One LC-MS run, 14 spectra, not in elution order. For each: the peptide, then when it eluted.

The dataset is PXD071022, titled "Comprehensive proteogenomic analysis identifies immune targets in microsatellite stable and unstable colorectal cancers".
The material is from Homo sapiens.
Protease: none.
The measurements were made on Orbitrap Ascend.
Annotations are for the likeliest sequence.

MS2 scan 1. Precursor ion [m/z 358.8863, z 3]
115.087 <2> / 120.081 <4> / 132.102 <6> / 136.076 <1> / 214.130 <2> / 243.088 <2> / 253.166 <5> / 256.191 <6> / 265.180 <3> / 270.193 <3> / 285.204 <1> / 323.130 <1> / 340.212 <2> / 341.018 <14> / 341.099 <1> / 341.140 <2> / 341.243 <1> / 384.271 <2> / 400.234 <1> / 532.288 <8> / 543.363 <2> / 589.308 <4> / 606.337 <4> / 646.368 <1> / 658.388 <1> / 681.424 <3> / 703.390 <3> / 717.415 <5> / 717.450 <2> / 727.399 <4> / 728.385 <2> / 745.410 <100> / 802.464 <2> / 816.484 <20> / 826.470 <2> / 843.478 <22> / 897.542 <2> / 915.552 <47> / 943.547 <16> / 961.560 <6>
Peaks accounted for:
745.410,b6
915.552,a8
943.547,b8
532.288,b4
961.560,y8
132.102,y1
253.166,b2-17
717.415,a6
120.081,immonium F
727.399,b6-18
589.308,b5
270.193,b2
214.130,int(GR)
728.385,b6-17
543.363,y5
826.470,b7-18
658.388,y6
400.234,b3-17
Peptide candidates:
- LRFDGRVVL | 99%
RT: 78.9 min

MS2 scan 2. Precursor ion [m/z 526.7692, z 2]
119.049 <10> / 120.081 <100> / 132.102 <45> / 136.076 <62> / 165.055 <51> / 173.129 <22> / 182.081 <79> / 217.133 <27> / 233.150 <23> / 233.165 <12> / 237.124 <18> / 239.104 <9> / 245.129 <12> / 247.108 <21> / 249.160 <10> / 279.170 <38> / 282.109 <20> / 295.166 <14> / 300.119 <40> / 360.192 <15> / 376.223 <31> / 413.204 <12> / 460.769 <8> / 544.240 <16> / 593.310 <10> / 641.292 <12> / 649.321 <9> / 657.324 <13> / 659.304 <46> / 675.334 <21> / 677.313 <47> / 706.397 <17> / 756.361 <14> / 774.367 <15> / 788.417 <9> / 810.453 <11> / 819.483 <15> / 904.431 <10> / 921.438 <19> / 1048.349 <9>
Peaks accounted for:
120.081,immonium F
136.076,immonium Y
677.313,b6
659.304,b6-18
132.102,y1
300.119,int(PDS)
279.170,y2
376.223,y3
217.133,int(PF-28)
675.334,y6
247.108,b2-18
282.109,int(PDS-18)
921.438,b8
237.124,a2
544.240,int(PDSPF)
774.367,b7
360.192,b3-18
756.361,b7-18
657.324,y6-18
245.129,int(PF)
413.204,int(LPDS)
649.321,a6
788.417,y7
Peptide candidates:
- YTLPDSPFL | 99%
RT: 111.8 min

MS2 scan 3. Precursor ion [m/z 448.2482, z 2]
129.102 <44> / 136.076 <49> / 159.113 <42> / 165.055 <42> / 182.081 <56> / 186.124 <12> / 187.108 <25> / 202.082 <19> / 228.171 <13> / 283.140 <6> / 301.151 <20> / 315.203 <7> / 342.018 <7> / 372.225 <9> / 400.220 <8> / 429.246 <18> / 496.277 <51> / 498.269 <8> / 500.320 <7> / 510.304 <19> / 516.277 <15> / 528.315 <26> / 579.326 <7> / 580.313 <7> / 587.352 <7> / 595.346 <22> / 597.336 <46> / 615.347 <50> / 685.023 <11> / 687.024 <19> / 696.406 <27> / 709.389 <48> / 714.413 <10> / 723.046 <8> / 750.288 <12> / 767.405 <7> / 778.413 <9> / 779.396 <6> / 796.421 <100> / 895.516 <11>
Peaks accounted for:
796.421,y7
182.081,y1
496.277,y4
615.347,b6
136.076,immonium Y
709.389,y6
597.336,b6-18
159.113,a2
696.406,b7-18
528.315,b5
187.108,b2
595.346,y5
301.151,b3
202.082,int(SN)
510.304,b5-18
429.246,int(SNVK)
228.171,int(VK)
714.413,b7
372.225,a4
778.413,y7-18
400.220,b4
587.352,a6
315.203,int(VKS)
500.320,a5
283.140,b3-18
779.396,y7-17
Peptide candidates:
- VSNVKSVY | 99%
RT: 31.1 min

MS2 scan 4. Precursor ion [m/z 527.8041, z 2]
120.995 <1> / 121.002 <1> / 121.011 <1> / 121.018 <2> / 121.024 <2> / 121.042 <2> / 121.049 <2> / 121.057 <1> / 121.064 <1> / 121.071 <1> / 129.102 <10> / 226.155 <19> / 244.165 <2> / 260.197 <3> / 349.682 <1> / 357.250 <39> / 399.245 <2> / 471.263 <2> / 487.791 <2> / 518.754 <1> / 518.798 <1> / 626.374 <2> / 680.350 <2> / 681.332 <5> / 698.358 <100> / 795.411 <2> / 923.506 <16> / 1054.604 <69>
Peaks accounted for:
698.358,b6
1054.604,precursor
357.250,y3
226.155,int(PK)
923.506,b8
681.332,b6-17
260.197,y2
795.411,b7
680.350,b6-18
399.245,b3
349.682,b6(2+)
518.798,precursor-18(2+)
Peptide candidates:
- RKNPSDPKL | 98%
RT: 15.9 min

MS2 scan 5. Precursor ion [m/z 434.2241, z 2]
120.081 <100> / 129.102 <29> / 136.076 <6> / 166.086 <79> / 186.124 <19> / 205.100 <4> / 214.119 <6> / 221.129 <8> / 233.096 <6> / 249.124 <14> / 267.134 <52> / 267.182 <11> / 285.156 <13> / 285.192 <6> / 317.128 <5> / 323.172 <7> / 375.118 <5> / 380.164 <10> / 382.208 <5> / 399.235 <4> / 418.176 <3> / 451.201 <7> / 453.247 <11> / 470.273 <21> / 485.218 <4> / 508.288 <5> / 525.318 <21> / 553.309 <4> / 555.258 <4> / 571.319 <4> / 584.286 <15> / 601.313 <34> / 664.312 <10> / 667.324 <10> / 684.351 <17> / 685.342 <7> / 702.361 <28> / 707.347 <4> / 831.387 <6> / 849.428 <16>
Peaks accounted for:
120.081,immonium F
166.086,y1
267.134,y2
601.313,b6
702.361,b7
470.273,b5
186.124,b2
684.351,b7-18
584.286,b6-17
249.124,y2-18
285.156,int(VNA)
453.247,b5-17
267.182,b3-18
664.312,y6-18
380.164,y3-18
451.201,y4-18
285.192,b3
214.119,int(VN)
233.096,int(MT)
382.208,b4-17
317.128,int(NAM)
205.100,int(MT-28)
399.235,b4
418.176,int(NAMT)
Peptide candidates:
- GKVNAMTF | 99%
RT: 54.1 min

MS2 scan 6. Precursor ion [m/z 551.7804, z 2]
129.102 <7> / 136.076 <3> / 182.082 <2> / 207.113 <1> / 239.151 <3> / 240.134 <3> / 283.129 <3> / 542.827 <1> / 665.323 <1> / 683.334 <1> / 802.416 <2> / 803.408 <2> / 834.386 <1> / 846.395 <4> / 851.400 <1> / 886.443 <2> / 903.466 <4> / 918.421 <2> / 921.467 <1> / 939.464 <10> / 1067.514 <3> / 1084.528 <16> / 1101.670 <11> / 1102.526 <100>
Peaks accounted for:
903.466,b8-18
846.395,y7
136.076,immonium Y
240.134,b2-17
283.129,y2
239.151,b2-18
182.082,y1
802.416,b7-18
803.408,b7-17
921.467,b8
683.334,y6
665.323,y6-18
Peptide candidates:
- QKYGNTKTY | 99%
RT: 17.2 min

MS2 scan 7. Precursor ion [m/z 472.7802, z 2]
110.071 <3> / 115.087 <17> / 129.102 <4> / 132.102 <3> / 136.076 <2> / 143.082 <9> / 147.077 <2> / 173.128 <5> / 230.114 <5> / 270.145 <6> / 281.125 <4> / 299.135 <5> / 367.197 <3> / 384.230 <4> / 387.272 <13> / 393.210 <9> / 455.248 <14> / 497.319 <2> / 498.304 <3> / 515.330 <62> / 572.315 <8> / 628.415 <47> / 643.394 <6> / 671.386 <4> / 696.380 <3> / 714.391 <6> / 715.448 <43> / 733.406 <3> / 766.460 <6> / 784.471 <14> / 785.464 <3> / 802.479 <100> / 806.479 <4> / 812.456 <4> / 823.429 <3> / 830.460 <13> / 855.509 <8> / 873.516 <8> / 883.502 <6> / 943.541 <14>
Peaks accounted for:
802.479,y7
515.330,y4
628.415,y5
715.448,y6
115.087,a2
784.471,y7-18
387.272,y3
143.082,b2
873.516,y8
855.509,y8-18
714.391,b7
299.135,b4-18
230.114,b3
696.380,b7-18
132.102,y1
498.304,y4-17
497.319,y4-18
Peptide candidates:
- AASSIQRVL | 99%
RT: 52.4 min

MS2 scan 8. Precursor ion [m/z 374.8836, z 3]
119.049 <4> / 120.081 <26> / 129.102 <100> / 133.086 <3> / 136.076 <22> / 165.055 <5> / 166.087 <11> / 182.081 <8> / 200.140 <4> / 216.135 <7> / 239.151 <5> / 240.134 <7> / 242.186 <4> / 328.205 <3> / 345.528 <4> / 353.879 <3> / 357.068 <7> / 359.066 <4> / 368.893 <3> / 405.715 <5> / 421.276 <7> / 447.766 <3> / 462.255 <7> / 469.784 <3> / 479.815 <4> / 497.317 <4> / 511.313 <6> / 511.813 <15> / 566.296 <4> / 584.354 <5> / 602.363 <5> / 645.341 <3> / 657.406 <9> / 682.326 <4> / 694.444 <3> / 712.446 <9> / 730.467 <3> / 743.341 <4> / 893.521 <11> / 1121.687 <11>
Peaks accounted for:
120.081,immonium F
166.087,y1
462.255,y7(2+)
405.715,y6(2+)
682.326,y5
200.140,b2
Peptide candidates:
- AKLKEMQKF | 99%
RT: 33.7 min

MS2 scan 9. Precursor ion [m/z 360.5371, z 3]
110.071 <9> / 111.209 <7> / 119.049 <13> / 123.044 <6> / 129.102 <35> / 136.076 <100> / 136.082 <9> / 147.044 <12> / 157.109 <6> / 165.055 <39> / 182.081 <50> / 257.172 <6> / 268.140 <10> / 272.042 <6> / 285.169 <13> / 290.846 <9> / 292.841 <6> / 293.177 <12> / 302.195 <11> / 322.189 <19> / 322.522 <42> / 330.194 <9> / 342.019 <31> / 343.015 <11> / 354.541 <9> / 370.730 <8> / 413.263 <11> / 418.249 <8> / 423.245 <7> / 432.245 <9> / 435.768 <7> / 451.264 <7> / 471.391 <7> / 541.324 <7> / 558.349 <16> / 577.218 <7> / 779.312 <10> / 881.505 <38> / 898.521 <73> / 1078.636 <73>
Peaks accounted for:
136.076,immonium Y
898.521,b8
182.081,y1
881.505,b8-17
285.169,b2
413.263,b3
268.140,b2-17
370.730,b6(2+)
541.324,b4
257.172,a2
Peptide candidates:
- RQKQKASAY | 99%
RT: 8.9 min

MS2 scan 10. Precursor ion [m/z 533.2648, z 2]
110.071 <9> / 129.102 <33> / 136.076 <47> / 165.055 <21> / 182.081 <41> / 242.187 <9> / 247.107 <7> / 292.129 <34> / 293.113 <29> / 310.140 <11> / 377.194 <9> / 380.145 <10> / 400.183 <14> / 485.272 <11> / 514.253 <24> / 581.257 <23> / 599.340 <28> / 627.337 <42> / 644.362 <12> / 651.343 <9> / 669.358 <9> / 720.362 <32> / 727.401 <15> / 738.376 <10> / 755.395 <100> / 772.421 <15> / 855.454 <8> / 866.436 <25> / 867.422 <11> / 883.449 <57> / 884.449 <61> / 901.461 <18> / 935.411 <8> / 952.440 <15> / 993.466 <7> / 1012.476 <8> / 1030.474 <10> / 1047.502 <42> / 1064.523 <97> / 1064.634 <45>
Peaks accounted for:
884.449,b8
136.076,immonium Y
182.081,y1
292.129,y2-18
293.113,y2-17
866.436,b8-18
581.257,y5
952.440,y8
400.183,int(PSSQ)
867.422,b8-17
485.272,b4
310.140,y2
380.145,y3-17
738.376,b7-18
242.187,b2
651.343,b6-18
669.358,b6
935.411,y8-17
Peptide candidates:
- IKENPSSQY | 99%
RT: 26.0 min

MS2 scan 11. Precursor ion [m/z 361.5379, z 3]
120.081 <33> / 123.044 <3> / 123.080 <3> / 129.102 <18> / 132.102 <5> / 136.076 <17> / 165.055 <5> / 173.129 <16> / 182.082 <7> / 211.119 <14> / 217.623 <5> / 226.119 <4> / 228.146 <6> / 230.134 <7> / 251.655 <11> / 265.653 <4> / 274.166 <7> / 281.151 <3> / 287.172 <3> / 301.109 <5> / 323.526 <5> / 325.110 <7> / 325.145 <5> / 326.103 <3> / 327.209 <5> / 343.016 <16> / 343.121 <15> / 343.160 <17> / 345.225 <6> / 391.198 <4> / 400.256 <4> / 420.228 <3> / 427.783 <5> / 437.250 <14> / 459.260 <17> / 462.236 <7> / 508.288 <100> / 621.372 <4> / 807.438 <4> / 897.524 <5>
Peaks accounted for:
508.288,y4
120.081,immonium F
136.076,immonium Y
459.260,y8-18(2+)
437.250,y3
462.236,b4
182.082,y1
228.146,int(AR)
391.198,b3
807.438,y7
621.372,y5
420.228,y3-17
281.151,y2
Peptide candidates:
- FKDALARVY | 99%
RT: 56.8 min

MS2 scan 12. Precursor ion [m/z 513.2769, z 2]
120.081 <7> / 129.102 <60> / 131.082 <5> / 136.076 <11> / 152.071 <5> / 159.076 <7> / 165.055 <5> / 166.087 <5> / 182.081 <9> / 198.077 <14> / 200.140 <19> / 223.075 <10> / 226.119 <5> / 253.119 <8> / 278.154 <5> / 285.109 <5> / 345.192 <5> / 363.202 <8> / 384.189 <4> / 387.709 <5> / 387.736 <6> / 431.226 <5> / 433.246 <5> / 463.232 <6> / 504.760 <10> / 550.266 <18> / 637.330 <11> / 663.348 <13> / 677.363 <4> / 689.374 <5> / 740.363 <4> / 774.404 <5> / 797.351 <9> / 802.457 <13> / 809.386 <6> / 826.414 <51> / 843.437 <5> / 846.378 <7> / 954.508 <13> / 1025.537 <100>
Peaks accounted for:
826.414,y7
200.140,b2
550.266,y5
663.348,y6
954.508,y8
136.076,immonium Y
504.760,precursor-17(2+)
363.202,b3
809.386,y7-17
463.232,y4
345.192,b3-18
278.154,y2
Peptide candidates:
- AKYLSANKM | 99%
RT: 31.7 min

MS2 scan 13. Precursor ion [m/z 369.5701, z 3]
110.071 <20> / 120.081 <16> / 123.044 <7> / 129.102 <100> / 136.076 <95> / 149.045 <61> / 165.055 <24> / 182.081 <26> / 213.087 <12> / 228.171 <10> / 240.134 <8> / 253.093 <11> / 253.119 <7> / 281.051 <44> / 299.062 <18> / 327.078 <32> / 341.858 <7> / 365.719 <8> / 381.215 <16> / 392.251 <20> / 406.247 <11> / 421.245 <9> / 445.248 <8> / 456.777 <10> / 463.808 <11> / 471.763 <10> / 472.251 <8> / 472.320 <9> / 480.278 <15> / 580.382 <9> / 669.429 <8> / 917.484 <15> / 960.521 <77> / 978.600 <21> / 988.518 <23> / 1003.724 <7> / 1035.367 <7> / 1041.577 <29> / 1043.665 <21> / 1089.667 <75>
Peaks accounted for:
129.102,b2(2+)
136.076,immonium Y
182.081,y1
978.600,y8
381.215,y3
480.278,y4
253.119,y2
Peptide candidates:
- KKLEKVKAY | 99%
RT: 15.6 min

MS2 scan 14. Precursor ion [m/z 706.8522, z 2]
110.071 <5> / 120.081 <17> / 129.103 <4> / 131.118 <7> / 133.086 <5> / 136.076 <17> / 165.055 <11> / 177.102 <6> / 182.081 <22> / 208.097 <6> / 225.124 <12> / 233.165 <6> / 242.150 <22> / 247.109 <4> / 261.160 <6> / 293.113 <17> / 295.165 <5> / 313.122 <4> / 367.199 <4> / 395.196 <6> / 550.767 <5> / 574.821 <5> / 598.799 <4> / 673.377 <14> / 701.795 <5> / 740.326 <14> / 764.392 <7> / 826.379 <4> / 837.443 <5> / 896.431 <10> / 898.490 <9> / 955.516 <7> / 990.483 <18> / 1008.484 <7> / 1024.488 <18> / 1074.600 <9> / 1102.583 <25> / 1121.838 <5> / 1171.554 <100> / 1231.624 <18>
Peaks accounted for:
1171.554,y9
1102.583,b9
182.081,y1
242.150,b2
1231.624,b10
1024.488,y8
293.113,y2-18
136.076,immonium Y
120.081,immonium F
740.326,y6
673.377,b5
225.124,b2-17
896.431,y7
898.490,b7
955.516,b8
Peptide candidates:
- LQFQRPQGFEY | 99%
RT: 82.2 min